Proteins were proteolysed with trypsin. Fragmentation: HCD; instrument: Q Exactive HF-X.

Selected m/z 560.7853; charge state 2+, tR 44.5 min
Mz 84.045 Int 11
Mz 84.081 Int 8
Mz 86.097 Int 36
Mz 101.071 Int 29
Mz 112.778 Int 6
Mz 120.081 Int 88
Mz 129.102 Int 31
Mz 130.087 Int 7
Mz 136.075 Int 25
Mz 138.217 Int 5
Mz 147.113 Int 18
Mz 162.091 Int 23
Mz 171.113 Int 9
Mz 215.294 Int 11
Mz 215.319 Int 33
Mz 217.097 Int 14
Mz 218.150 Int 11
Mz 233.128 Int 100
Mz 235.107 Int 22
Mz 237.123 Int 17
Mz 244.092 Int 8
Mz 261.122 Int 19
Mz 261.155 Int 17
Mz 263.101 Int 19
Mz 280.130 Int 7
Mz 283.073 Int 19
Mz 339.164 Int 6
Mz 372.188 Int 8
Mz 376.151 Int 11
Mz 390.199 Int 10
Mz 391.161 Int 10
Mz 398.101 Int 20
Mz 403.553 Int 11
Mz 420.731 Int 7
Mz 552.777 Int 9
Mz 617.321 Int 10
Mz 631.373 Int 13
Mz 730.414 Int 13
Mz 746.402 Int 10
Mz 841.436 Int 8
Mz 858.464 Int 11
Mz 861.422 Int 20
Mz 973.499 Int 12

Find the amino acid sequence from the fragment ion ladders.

The precursor appears at m/z 560.7853 with charge 2+; its neutral mass is 1119.556 Da.

y ions in order from the C-terminus, measured from water plus a proton (19.018):
y1 147.113: +128.095 = K
y2 261.155: +114.042 = N
y3 390.199: +129.044 = E
y5 617.321: +227.122 = possibly A + R, or L/I + N, or Q + V (order not shown)
y6 730.414: +113.093 = L/I
y7 858.464: +128.050 = Q
y8 973.499: +115.035 = D
Gap from the last y ion to MH+: 147.06 = F

Here is the b series, read from the N-terminus and starting from a proton (1.007):
b2 263.101: +262.094 = possibly D + F, or M + M (order not shown)
b3 391.161: +128.060 = Q

That gives FDQL[227.122 Da]ENK; these steps do not settle the rest. L is written for L/I.

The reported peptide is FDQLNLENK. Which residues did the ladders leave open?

NL weighs 227.127, for the gap of 227.122.
The peptide's calculated mass is 1119.556 Da.

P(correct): 99%
Identified fragments:
| m/z | ion |
|---|---|
| 120.081 | imm. F |
| 86.097 | imm. L/I |
| 129.102 | y1-H2O |
| 101.071 | imm. Q |
| 235.107 | a2 |
| 263.101 | b2 |
| 147.113 | y1 |
| 261.155 | y2 |
| 730.414 | y6 |
| 973.499 | y8 |
| 84.045 | imm. E-H2O |
| 858.464 | y7 |
| 390.199 | y3 |
| 617.321 | y5 |
| 391.161 | b3 |
| 84.081 | imm. K-NH3 |
| 841.436 | y7-NH3 |
| 372.188 | y3-H2O |
| 130.087 | y1-NH3 |
| 420.731 | y7-H2O^2 |